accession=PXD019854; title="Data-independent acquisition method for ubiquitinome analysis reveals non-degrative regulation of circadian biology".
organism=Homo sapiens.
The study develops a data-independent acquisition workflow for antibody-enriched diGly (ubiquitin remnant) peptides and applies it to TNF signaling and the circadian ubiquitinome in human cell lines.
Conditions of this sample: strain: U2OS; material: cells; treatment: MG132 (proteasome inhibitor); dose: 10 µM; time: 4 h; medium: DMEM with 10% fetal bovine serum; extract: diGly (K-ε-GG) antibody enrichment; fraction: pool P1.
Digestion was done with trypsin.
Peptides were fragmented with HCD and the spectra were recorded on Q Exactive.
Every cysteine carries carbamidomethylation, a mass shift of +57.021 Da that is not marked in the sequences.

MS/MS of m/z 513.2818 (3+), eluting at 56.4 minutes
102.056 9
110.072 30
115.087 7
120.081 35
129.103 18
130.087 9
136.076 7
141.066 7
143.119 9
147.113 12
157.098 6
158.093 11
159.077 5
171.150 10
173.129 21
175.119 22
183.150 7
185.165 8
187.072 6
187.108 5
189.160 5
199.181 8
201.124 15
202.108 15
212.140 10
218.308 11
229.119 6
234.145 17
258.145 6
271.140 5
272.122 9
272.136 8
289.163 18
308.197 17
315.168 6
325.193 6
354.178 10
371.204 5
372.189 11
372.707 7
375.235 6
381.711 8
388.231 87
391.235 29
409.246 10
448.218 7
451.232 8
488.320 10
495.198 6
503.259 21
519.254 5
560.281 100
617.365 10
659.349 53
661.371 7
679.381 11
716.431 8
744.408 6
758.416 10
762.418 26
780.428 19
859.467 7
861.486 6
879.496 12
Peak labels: 175.12: y1 +R; 289.16: y3 +GG; 388.23: y4 +V; 503.26: y5 +D; 560.28: y6 +G; 659.35: y7 +V; 758.42: y8 +V; 859.47: y9 +T; 372.19: b2 +EK[GG]; 679.38: b5 +PPI; 780.43: b6 +T; 879.50: b7 +V; 158.09: y1-NH3; 272.14: y3-NH3; 371.20: y4-NH3; 354.18: b2-H2O; 451.23: b3-H2O; 661.37: b5-H2O; 762.42: b6-H2O; 381.71: b6-H2O^2+; 861.49: b7-H2O; 102.06: a1; 129.10: VG-CO internal; 157.10: VG internal; 173.13: TV-CO internal; 201.12: TV internal; 308.20: PPI internal; 409.25: PPIT internal
Top candidate: EK[GG]PPITVVGDVGGR (99%)
PTMs: a diglycine remnant of ubiquitin on K2
Monoisotopic mass: 1536.8260 Da
Explained intensity: 61%
Cleavages seen: 9 of 13
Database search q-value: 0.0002
Order not shown by the fragments: E1-K2, P3-I5